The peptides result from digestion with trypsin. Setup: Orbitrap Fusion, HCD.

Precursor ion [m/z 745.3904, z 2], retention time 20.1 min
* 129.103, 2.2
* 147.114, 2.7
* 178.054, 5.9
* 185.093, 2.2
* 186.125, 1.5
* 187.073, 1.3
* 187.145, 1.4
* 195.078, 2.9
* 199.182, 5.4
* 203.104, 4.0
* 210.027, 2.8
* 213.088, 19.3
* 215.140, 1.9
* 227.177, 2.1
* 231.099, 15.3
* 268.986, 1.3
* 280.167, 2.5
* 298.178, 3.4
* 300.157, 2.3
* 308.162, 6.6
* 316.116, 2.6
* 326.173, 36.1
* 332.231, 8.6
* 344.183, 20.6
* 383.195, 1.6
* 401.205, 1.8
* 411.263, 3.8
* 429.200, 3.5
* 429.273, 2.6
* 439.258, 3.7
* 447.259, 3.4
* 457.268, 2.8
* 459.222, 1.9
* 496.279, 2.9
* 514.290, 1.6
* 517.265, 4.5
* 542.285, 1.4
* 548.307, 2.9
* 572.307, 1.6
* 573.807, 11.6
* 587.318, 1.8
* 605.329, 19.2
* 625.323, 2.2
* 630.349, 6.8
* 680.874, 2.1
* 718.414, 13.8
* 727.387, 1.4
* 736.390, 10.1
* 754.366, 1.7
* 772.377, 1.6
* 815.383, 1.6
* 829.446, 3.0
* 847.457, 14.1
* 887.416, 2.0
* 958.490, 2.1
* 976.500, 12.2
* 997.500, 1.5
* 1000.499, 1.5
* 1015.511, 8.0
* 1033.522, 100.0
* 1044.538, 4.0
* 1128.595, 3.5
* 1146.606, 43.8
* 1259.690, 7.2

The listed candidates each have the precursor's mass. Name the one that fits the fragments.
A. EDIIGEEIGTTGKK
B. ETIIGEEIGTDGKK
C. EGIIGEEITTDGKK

B, that is, ETIIGEEIGTDGKK. Tally of matched b and y ions: 3 for A, 20 for B and 7 for C.

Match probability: 0.99
Fragment matches:
147.11,y1
332.23,y3
447.26,y4
548.31,y5
605.33,y6
718.41,y7
847.46,y8
976.50,y9
1033.52,y10
517.27,y10^2
1146.61,y11
573.81,y11^2
1259.69,y12
630.35,y12^2
680.87,y13^2
231.10,b2
344.18,b3
457.27,b4
514.29,b5
772.38,b7
129.10,y1-18
587.32,y6-18
829.45,y8-18
958.49,y9-18
1015.51,y10-18
1128.60,y11-18
213.09,b2-18
326.17,b3-18
439.26,b4-18
496.28,b5-18
625.32,b6-18
754.37,b7-18
203.10,a2
429.27,a4
736.39,parent-18^2
186.13,internal GK
187.07,internal GE
187.15,internal TI-28
199.18,internal II-28
215.14,internal TI
227.18,internal II
300.16,internal IGE
316.12,internal GEE
401.21,internal EIGT
429.20,internal IGEE